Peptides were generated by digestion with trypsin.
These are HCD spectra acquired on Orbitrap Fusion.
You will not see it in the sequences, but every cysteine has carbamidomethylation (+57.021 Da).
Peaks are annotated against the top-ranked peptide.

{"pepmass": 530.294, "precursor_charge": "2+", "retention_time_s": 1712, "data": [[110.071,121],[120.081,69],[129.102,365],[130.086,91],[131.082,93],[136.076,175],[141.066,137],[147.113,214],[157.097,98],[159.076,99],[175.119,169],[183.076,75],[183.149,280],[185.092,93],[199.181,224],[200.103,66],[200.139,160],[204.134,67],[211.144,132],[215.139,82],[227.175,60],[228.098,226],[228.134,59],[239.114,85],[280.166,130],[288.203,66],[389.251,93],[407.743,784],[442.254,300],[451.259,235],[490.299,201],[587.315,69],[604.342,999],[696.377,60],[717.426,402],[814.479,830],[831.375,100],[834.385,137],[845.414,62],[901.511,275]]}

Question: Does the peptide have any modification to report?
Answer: Modifications to report: none.

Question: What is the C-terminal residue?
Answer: Arginine, i.e. R.

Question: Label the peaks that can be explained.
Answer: {"175.119": "y1 +R", "288.203": "y2 +I", "389.251": "y3 +T", "490.299": "y4 +T", "604.342": "y5 +N", "717.426": "y6 +I", "814.479": "y7 +P", "407.743": "y7++", "901.511": "y8 +S", "451.259": "y8++", "159.076": "b2 +GT", "587.315": "y5-NH3", "442.254": "y8-H2O++", "141.066": "b2-H2O", "228.098": "b3-H2O", "131.082": "a2", "157.097": "internal SP-CO", "183.149": "internal PI-CO", "185.092": "internal SP", "200.139": "internal IN-CO", "211.144": "internal PI", "215.139": "internal TI", "228.134": "internal IN"}

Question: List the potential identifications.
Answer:
1) GTSPINTTIR (very strong, 99%)

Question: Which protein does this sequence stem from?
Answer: Calx-beta domain-containing protein (SMUL_1093, A0AA86AKX6, Sulfurospirillum multivorans), residues 1250 to 1259.

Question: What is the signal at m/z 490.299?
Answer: The ion at m/z 490.299 is y4, corresponding to the last 4 residues (TTIR), charge 1+.